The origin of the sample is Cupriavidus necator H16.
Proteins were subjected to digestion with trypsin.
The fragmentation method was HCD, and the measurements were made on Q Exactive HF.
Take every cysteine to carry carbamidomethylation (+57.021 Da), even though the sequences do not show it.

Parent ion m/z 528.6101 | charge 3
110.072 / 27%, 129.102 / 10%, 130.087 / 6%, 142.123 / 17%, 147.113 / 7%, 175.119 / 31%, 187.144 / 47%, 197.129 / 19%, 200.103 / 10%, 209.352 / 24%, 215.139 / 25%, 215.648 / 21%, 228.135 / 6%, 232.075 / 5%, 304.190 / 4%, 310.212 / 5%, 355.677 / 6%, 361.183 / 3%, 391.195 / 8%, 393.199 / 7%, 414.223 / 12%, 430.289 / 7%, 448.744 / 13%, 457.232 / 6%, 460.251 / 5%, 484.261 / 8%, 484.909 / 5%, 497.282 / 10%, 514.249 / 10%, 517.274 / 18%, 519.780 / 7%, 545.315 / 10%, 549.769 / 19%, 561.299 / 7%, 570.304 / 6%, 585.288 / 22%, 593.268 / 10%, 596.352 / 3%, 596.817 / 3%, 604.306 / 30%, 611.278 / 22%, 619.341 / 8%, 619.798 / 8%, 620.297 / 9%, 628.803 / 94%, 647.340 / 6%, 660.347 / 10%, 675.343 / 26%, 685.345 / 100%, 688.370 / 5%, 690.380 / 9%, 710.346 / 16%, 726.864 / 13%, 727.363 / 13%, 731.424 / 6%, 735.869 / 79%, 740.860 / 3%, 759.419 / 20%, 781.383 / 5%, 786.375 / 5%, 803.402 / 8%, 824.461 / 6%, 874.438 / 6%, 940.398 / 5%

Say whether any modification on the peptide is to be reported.
Modifications to report: none.

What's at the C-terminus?
Arginine, written R.

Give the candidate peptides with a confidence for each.
ITLSAAHTEDDVRR
Match confidence: 99%

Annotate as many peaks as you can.
175.119 y1; 430.289 y3; 215.648 y3++; 545.315 y4; 660.347 y5; 514.249 y8++; 549.769 y9++; 585.288 y10++; 628.803 y11++; 685.345 y12++; 457.232 y12+++; 735.869 y13++; 215.139 b2; 619.798 y11-H2O++; 726.864 y13-H2O++; 727.363 y13-NH3++; 197.129 b2-H2O; 310.212 b3-H2O; 187.144 a2; 110.072 imm(H); 620.297 y11-H2O++ 13C
Probable second peptide in the scan: EHSGTVVAQASGVADR (3+, m/z 528.60): 361.183 y3; 460.251 y4; 517.274 y5; 604.306 y6; 611.278 b6; 675.343 y7; 710.346 b7; 781.383 b8; 803.402 y8; 874.438 y9